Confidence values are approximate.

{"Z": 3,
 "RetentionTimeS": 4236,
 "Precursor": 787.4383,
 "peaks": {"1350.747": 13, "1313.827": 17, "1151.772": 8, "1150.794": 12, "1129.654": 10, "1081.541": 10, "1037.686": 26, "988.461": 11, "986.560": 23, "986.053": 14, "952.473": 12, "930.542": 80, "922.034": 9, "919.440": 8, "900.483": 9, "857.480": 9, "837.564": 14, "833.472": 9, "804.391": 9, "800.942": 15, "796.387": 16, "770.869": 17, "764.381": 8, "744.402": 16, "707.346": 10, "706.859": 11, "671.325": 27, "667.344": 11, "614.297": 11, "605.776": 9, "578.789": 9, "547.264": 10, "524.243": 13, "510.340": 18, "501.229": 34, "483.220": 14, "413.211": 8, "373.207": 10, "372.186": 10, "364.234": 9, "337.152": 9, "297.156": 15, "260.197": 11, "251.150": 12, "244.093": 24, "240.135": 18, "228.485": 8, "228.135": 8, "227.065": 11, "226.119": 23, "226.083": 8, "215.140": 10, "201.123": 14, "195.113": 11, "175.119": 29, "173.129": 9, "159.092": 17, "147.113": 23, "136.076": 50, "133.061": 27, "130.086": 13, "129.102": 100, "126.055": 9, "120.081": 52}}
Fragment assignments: 147.113 is y1 +K | 260.197 is y2 +L | 510.340 is y4 +HL | 837.564 is y7 +TLL | 1037.686 is y9 +SL | 1313.827 is y11 +YL | 833.472 is y14++ +SHQ | 930.542 is y16++ +PP | 244.093 is b2 +DQ | 372.186 is b3 +K | 501.229 is b4 +E | 919.440 is b8 | 524.243 is b9++ +Q | 605.776 is b10++ +Y | 129.102 is y1-H2O | 130.086 is y1-NH3 | 922.034 is y16-NH3++ | 986.053 is y17-H2O++ | 986.560 is y17-NH3++ | 226.083 is b2-H2O | 227.065 is b2-NH3 | 483.220 is b4-H2O | 804.391 is b14-NH3++ | 173.129 is int. LS-CO | 195.113 is int. PP | 201.123 is int. LS | 215.140 is int. LT | 251.150 is int. LH | 364.234 is int. LLH | 547.264 is int. PPSHQ | 136.076 is imm(Y)
Top candidate: DQKEPPSHQYLSLTLLHLLK
Estimated probability: 99%
Runners-up: none
Monoisotopic mass: 2359.2900 Da; Error: +1.3 ppm; Explained intensity: 57%; Cleavages seen: 12 of 19; From protein: Ubiquitin carboxyl-terminal hydrolase 30 (USP30, Q70CQ3); Residues: 106-125; Species: Homo sapiens; Residues the ladder does not order: D1-Q2, S7-H8, S12-L13, T14-L16, H17-L18

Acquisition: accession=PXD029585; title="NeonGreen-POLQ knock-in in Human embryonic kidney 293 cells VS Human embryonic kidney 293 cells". Taxonomy: Homo sapiens. The sample: strain: HEK-293T; material: nuclear extract; extract: mNeonGreen-Trap immunoprecipitation. The enzyme used for digestion was trypsin. Acquired on Orbitrap Exploris 480 with HCD.